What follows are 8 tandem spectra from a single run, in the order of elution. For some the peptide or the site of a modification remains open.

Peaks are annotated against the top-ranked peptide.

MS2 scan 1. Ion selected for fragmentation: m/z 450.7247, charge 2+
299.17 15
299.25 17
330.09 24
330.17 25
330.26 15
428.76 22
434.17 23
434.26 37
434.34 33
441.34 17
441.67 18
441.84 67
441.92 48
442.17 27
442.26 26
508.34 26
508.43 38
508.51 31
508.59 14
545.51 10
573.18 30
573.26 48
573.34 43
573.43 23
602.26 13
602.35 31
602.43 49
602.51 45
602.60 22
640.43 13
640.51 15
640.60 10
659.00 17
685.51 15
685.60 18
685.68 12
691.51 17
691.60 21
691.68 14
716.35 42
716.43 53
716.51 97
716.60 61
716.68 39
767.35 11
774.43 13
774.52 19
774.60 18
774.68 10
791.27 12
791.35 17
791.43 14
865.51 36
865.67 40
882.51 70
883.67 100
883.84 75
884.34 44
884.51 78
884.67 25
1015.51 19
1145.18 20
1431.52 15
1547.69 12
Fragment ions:
ion	m/z
y_5	602.43
y_6	716.51
b_3	299.25
b_6	640.51
b_5-NH3	508.34
p-H2O^2	441.84
Interpretation: AINPEDNK 0.50

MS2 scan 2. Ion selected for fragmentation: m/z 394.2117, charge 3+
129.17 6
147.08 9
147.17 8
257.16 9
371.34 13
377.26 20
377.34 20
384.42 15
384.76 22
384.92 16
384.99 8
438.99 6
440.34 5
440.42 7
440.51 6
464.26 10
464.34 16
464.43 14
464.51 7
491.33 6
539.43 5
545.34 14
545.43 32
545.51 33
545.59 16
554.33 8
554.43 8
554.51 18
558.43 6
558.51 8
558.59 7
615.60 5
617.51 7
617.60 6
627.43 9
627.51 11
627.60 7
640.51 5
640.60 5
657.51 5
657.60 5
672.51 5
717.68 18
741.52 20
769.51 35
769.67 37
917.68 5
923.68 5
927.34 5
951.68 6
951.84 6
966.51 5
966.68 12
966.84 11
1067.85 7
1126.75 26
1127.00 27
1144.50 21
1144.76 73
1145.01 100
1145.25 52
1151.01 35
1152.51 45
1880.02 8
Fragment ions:
ion	m/z
y_1	147.08
y_3	438.99
y_4	554.33
y_7	923.68
b_3	371.34
b_5	627.51
y_1-H2O	129.17
Interpretation: EQLKKDYEK 0.40

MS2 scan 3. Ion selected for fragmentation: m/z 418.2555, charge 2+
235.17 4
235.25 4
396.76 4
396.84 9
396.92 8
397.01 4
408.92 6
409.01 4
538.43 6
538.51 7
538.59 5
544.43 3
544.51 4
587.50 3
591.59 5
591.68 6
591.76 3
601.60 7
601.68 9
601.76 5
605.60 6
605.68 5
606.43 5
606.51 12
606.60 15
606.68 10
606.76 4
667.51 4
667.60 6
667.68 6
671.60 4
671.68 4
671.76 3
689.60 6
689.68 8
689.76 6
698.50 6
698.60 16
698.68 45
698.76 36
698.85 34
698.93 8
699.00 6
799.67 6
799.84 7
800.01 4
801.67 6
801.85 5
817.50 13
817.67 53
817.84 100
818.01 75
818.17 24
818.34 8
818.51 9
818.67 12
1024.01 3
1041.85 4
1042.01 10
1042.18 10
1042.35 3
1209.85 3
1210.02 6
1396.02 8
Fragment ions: no assignments
Interpretation: no confident match

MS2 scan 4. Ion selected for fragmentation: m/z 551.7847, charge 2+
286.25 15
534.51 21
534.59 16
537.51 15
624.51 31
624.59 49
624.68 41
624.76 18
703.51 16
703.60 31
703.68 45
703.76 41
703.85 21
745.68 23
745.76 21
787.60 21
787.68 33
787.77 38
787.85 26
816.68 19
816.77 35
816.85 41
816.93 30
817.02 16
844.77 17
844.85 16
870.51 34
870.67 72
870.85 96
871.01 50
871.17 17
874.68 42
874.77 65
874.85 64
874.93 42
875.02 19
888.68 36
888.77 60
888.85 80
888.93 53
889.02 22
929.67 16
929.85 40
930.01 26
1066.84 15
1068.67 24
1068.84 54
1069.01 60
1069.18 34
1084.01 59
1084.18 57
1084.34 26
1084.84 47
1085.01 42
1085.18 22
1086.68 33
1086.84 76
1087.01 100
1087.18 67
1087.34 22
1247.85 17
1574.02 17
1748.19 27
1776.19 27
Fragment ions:
ion	m/z
y_6	745.68
y_7	874.77
Interpretation: VEEQELIDK 0.35

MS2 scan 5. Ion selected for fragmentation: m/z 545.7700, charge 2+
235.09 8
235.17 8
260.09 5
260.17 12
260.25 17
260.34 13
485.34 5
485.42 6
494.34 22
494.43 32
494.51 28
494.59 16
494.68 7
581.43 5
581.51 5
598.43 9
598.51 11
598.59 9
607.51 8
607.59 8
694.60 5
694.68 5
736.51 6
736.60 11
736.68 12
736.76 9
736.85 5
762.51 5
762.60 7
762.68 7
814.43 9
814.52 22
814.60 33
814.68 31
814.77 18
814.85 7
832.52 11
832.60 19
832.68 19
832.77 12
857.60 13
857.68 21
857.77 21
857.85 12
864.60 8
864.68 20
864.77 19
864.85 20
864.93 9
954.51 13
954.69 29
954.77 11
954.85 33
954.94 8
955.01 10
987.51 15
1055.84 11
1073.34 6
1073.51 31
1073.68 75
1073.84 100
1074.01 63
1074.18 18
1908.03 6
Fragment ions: no assignments
Interpretation: none found

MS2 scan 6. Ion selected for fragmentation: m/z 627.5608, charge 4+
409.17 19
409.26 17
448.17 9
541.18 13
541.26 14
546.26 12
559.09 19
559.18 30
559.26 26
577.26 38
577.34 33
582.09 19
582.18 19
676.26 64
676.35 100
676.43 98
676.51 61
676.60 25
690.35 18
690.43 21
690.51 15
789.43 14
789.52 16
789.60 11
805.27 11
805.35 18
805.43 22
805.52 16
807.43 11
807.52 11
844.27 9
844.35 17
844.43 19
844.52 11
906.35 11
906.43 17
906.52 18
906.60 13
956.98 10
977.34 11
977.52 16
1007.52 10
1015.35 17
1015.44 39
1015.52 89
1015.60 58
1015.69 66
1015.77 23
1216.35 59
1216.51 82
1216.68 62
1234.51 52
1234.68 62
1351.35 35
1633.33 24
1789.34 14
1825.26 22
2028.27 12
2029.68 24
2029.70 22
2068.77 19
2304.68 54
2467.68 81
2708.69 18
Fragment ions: no assignments
Interpretation: not identified

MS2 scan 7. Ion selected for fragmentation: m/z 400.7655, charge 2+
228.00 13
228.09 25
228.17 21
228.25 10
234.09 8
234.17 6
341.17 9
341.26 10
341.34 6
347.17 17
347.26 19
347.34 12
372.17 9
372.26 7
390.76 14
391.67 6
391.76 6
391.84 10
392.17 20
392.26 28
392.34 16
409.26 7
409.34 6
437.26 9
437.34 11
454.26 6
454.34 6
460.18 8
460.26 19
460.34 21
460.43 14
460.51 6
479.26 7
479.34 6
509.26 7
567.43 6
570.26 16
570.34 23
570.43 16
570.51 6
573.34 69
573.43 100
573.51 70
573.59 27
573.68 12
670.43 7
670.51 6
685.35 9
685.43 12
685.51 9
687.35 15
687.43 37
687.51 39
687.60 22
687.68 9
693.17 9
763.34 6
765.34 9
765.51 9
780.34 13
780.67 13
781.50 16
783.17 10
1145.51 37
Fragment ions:
ion	m/z
y_2	234.09
y_3	347.26
y_4	460.34
y_5	573.43
y_6	687.51
b_2	228.09
b_3	341.26
b_4	454.34
b_5	567.43
y_6-NH3	670.43
b_4-NH3	437.34
Interpretation: INLLISK 0.85
Residues whose order the peaks leave open: S6-K7

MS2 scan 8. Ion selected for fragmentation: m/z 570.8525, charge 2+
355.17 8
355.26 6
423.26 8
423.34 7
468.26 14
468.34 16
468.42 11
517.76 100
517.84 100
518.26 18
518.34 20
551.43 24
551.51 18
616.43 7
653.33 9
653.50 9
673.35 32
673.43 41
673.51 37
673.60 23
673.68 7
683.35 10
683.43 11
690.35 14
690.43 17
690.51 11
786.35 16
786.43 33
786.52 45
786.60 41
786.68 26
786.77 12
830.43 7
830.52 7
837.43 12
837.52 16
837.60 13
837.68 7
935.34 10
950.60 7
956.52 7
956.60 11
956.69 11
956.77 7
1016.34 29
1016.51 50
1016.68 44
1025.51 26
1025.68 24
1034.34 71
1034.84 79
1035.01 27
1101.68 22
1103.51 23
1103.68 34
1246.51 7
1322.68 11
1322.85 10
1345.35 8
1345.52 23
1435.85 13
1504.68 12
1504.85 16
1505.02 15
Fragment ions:
ion	m/z
y_6	616.43
y_7	673.43
y_8	786.52
y_10	956.60
b_4	355.17
b_5	468.34
Interpretation: SPGLIGSLIVGK 0.50

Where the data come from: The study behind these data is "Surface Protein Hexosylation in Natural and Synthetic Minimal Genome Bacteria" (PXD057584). The study's record names Mycoplasmoides genitalium G37 and Mycoplasma mycoides subsp. capri str. GM12. Experimental condition: strain: JCVI-Syn3A; material: membrane-enriched cell fraction; genotype: synthetic minimal genome; medium: SP4 medium with 3 mg/mL maltose; time: stationary phase; extract: trypsin/Lys-C digest, C18 cleanup. The protease used was trypsin. Spectrometer: LTQ Orbitrap Velos Pro. Fragments were measured at unit resolution, so match them within 0.5 m/z.